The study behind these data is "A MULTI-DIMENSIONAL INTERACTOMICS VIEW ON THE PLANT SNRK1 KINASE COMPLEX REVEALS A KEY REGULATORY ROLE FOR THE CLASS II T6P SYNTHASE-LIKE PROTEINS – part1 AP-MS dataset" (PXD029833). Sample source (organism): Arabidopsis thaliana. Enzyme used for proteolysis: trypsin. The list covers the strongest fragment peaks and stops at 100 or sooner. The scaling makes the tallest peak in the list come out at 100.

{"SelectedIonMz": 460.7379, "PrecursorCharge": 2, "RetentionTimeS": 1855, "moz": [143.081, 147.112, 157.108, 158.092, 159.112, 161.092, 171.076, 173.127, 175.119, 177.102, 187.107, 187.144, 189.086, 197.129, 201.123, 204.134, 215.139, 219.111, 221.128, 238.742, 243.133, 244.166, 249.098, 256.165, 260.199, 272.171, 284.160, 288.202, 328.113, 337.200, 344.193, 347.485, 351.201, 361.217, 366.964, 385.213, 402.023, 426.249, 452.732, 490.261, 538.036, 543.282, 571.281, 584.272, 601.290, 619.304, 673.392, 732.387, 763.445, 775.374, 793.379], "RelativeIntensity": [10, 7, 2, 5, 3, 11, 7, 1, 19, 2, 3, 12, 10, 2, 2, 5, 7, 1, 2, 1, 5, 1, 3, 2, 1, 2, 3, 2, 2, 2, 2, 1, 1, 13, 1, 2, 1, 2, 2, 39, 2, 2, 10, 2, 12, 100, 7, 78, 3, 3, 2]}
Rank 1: STIEESVR (confidence 99%)
Modified residues: none
Error: +0.2 ppm
Bond coverage: 5 of 7
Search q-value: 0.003
Termini: one end was not made by the enzyme
Stretches of unproven order: S1-T2, S6-V7
Annotated peaks: 175.119 [y1], 361.217 [y3], 490.261 [y4], 619.304 [y5], 732.387 [y6], 189.086 [b2], 157.108 [y1-H2O], 158.092 [y1-NH3], 344.193 [y3-NH3], 601.290 [y5-H2O], 171.076 [b2-H2O], 284.160 [b3-H2O], 161.092 [a2], 159.112 [SV-CO internal], 187.107 [SV internal], 187.144 [TI-CO internal], 197.129 [TI-H2O internal], 215.139 [TI internal], 243.133 [IE internal]